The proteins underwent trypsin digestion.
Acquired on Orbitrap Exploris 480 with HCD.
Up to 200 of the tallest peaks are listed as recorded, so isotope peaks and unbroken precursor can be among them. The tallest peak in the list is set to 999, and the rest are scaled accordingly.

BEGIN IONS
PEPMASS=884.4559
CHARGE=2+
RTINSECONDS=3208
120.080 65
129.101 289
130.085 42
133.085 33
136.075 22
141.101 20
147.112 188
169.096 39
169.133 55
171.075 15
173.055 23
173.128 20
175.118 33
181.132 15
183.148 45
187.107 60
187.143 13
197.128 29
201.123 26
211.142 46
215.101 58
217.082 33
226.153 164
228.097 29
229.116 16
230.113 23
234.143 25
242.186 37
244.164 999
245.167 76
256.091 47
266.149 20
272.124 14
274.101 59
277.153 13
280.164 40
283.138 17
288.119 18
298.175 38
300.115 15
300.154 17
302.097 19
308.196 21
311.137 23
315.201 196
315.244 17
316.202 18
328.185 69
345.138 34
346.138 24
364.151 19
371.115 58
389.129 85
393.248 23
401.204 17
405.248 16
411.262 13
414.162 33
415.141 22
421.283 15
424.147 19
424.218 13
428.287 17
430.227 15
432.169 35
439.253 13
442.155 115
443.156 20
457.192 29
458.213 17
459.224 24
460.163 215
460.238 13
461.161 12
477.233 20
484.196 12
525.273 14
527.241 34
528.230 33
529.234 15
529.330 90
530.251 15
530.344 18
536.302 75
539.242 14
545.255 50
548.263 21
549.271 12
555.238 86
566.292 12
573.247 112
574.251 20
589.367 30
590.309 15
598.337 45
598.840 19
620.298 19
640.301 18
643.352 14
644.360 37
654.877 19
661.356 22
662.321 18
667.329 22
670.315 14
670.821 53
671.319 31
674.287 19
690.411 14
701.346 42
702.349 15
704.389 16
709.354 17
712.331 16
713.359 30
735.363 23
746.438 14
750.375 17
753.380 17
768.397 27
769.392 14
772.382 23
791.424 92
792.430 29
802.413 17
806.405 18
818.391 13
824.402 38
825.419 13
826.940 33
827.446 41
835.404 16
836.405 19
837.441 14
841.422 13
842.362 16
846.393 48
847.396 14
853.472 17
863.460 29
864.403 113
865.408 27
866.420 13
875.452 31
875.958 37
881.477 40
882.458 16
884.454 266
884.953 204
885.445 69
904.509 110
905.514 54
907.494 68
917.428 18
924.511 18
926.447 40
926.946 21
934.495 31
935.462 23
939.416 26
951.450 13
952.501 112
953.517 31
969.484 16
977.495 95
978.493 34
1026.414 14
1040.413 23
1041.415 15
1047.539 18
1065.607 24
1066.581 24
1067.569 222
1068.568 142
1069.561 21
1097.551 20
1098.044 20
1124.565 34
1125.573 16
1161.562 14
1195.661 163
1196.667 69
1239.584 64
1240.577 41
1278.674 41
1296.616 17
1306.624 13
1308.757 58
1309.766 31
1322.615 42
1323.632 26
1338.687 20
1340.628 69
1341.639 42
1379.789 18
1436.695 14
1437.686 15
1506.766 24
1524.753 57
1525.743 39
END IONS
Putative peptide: DGTDALKYLFDTLAPK 99%
Calculated mass: 1766.9091 Da
Matched intensity: 68%
Backbone bonds with an ion: 15 of 15
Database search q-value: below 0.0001
Precursor neutral mass: 1766.897 Da
Order taken from the database: none
Peak annotations: 147.112 [y1], 244.164 [y2], 315.201 [y3], 428.287 [y4], 529.330 [y5], 644.360 [y6], 791.424 [y7], 904.509 [y8], 1067.569 [y9], 1195.661 [y10], 598.337 [y10 2+], 1308.757 [y11], 654.877 [y11 2+], 1379.789 [y12], 826.940 [y15 2+], 173.055 [b2], 274.101 [b3], 389.129 [b4], 460.163 [b5], 573.247 [b6], 701.346 [b7], 864.403 [b8], 977.495 [b9], 1124.565 [b10], 1239.584 [b11], 620.298 [b11 2+], 1340.628 [b12], 670.821 [b12 2+], 1524.753 [b14], 129.101 [y1-H2O], 130.085 [y1-NH3], 226.153 [y2-H2O], 298.175 [y3-NH3], 411.262 [y4-NH3], 256.091 [b3-H2O], 371.115 [b4-H2O], 442.155 [b5-H2O], 555.238 [b6-H2O], 846.393 [b8-H2O], 1322.615 [b12-H2O], 1436.695 [b13-NH3], 432.169 [a5], 545.255 [a6], 836.405 [a8], 875.452 [precursor-H2O 2+], 884.454 [precursor 2+], 141.101 [internal-AP-CO], 169.096 [internal-AP], 217.082 [internal-TD], 242.186 [internal-LK], 277.153 [internal-YL], 288.119 [internal-TDA], 300.154 [internal-DAL], 345.138 [internal-GTDA], 401.204 [internal-TDAL], 405.248 [internal-LKY], 424.218 [internal-YLF], 477.233 [internal-LFDT], 120.080 [immonium F], 136.075 [immonium Y], 245.167 [y2 iso1], 316.202 [y3 iso1], 443.156 [b5-H2O iso1], 574.251 [b6 iso1], 598.840 [y10 2+ iso1], 671.319 [b12 2+ iso1], 702.349 [b7 iso1], 792.430 [y7 iso1], 827.446 [y15 2+ iso1], 847.396 [b8-H2O iso1], 865.408 [b8 iso1], 875.958 [precursor-H2O 2+ iso1], 884.953 [precursor 2+ iso1], 905.514 [y8 iso1], 978.493 [b9 iso1], 1068.568 [y9 iso1], 1125.573 [b10 iso1], 1196.667 [y10 iso1], 1240.577 [b11 iso1], 1309.766 [y11 iso1], 1341.639 [b12 iso1]